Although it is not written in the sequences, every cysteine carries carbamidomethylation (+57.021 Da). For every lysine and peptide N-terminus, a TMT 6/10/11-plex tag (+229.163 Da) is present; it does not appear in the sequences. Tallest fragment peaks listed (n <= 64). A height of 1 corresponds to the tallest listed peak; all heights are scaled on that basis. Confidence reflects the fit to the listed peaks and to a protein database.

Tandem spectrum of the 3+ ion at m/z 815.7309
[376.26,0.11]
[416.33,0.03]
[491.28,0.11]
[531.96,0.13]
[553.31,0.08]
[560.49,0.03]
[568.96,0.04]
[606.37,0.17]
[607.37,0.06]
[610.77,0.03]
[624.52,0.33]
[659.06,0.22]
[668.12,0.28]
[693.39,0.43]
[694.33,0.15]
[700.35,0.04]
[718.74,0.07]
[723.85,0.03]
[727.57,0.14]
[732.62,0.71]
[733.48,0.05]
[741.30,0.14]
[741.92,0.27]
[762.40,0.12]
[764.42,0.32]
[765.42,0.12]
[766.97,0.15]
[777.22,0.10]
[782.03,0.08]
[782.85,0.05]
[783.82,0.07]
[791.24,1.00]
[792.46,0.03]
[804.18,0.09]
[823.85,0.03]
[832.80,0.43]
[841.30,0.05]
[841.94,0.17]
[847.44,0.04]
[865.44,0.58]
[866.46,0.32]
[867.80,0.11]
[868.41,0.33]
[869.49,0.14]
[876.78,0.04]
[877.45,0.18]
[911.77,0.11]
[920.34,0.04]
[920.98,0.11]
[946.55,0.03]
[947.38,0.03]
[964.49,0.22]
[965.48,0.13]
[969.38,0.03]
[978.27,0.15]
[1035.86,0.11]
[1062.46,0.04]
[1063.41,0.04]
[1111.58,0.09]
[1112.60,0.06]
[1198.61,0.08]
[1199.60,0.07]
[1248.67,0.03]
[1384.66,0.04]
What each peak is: y1 +K = 376.26, y2 +D = 491.28, y3 +D = 606.37, y4 +S = 693.39, y5 +A = 764.42, y6 +T = 865.44, y7 +V = 964.49, y8 +F = 1111.58, y9 +S = 1198.61, b2 +SV = 416.33, b3 +H = 553.31, b4 +F = 700.35, b7 +CSD = 1062.46, b7 2+ = 531.96, b8 2+ +G = 560.49, b9 2+ +Q = 624.52, b10 2+ +S = 668.12, b12 2+ +FV = 791.24, b16 2+ = 978.27, b17 2+ +D = 1035.86, y6-H2O = 847.44, y7-H2O = 946.55, b10-H2O 2+ = 659.06, b11-H2O 2+ = 732.62, b12-H2O 2+ = 782.03, y3 M+1 = 607.37, y4 M+1 = 694.33, y5 M+1 = 765.42, y6 M+1 = 866.46, y7 M+1 = 965.48, y8 M+1 = 1112.60, y9 M+1 = 1199.60
Top hit: SVHFCSDGQSFVTASDDK (confidence 99%)
Molecular formula: C99[13C]8H163N25[15N]2O36S
Monoisotopic mass: 2444.1684 Da
Cleavages seen: 14 of 17
Protein's organism: Homo sapiens
Observed mass: 2444.171 Da
Residues whose order the peaks leave open: S1-V2, C5-D7

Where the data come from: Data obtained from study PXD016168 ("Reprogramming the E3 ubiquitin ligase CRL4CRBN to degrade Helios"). Sample from Homo sapiens. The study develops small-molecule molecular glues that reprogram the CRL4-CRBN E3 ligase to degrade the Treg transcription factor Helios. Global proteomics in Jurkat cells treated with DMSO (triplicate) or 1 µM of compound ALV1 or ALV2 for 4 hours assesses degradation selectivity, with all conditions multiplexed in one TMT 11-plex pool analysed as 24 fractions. Recorded for this sample: run type: fraction series; strain: Jurkat; material: cells; health: T-cell acute lymphoblastic leukemia cell line; time: 4 hours; tmt channels: vehicle (DMSO) x3, ALV1 1 µM, ALV2 1 µM; fraction: 2. The protein sample was treated with trypsin for digestion. MS/MS on Orbitrap Fusion Lumos, fragmentation by CID. Expect fragment mass errors of up to 0.5 m/z.